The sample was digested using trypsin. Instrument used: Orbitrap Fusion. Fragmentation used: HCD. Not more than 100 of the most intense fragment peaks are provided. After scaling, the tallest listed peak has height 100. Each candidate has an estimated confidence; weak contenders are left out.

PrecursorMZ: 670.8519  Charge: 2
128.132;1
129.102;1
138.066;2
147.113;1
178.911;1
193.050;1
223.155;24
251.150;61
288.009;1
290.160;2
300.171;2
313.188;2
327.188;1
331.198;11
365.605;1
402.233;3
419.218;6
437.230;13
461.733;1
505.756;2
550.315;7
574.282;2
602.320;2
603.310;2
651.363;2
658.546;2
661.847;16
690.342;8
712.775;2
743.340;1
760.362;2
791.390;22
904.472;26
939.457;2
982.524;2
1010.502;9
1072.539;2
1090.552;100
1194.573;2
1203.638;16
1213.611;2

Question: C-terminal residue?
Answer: That is lysine (K).

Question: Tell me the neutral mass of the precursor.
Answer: The calculation (m/z − 1.00728) × 2 returns 1339.689 Da.

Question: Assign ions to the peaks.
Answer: y1 +K = 147.113; y3 +PS = 331.198; y4 +A = 402.233; y6 +SN = 603.310; y7 +S = 690.342; y8 +T = 791.390; y9 +I = 904.472; y10 +W = 1090.552; y11 +L = 1203.638; y11++ = 602.320; b2 +HL = 251.150; b3 +W = 437.230; b4 +I = 550.315; b5 +T = 651.363; b9 = 1010.502; b9++ = 505.756; y1-H2O = 129.102; y3-H2O = 313.188; y10-H2O = 1072.539; b3-H2O = 419.218; a2 = 223.155; prec-H2O++ = 661.847; internal-LW = 300.171

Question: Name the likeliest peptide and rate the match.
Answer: HLWITSSNAPSK (firm, 99%)

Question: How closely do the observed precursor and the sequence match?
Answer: Theoretical m/z 670.8515; mass error +0.6 ppm.